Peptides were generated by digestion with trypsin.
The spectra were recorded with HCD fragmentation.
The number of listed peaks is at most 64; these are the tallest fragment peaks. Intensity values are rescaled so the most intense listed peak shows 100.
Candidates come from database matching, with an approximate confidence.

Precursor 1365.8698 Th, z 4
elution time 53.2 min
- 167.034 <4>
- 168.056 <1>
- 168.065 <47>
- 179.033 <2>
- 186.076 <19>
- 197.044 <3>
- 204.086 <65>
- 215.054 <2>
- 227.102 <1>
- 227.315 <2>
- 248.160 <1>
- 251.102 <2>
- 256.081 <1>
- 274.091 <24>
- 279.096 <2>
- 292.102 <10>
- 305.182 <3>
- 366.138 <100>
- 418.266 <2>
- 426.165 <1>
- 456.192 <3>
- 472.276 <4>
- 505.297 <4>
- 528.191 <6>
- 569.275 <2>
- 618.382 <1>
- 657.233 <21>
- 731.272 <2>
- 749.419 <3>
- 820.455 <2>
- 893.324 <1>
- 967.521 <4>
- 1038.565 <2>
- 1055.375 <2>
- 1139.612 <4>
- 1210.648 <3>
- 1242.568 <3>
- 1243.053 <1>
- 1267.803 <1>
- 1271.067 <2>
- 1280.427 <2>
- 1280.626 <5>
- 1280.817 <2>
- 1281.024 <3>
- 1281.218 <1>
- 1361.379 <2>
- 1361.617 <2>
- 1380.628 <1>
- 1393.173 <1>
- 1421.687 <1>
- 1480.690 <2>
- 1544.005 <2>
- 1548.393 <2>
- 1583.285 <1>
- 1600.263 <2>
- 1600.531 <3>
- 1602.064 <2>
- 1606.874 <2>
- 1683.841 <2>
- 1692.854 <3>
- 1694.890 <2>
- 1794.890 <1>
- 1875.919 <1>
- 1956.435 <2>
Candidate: QLAHQSN(+2278.81)STNIFFSPVSIATAFAMLSLGTK, 90%
Modifications: an N-glycan of composition HexNAc5Hex6NeuAc1 on N7
Elemental formula: C230H367N43O106S
Precursor mass error: +2.4 ppm
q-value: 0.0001
Neutral mass: 5459.450 Da
Fragment assignments:
mz,ion
366.138,oxonium HexHexNAc
204.086,oxonium HexNAc
168.065,oxonium HexNAc-2H2O
274.091,oxonium NeuAc-H2O
657.233,oxonium HexHexNAcNeuAc
186.076,oxonium HexNAc-H2O
292.102,oxonium NeuAc
528.191,oxonium Hex2HexNAc
505.297,y5
967.521,y9
1139.612,y11
1692.854,Y1^2
1210.648,y12
305.182,y3
749.419,y7
820.455,y8
418.266,y4
1606.874,y16
1038.565,y10
1956.435,Y4^2
618.382,y6
248.160,y2